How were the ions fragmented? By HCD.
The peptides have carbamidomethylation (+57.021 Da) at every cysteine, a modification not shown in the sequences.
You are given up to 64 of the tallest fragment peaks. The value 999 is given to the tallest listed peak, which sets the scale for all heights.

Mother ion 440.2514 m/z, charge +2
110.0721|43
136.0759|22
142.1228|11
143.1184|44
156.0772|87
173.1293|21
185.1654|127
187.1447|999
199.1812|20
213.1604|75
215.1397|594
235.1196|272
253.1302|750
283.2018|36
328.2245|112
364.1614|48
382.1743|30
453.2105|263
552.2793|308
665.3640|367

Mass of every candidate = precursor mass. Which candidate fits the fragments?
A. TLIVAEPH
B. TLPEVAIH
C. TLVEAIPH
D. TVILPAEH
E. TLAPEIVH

A fits best. Matched b and y ion counts: 8 for A, 3 for B, 4 for C, 2 for D and 3 for E.

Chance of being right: 99%
Fragment assignments: 110.0721 -> imm H, 156.0772 -> y1, 185.1654 -> internal IV-CO, 187.1447 -> a2, 213.1604 -> internal IV, 215.1397 -> b2, 235.1196 -> y2-H2O, 253.1302 -> y2, 328.2245 -> b3, 364.1614 -> y3-H2O, 382.1743 -> y3, 453.2105 -> y4, 552.2793 -> y5, 665.3640 -> y6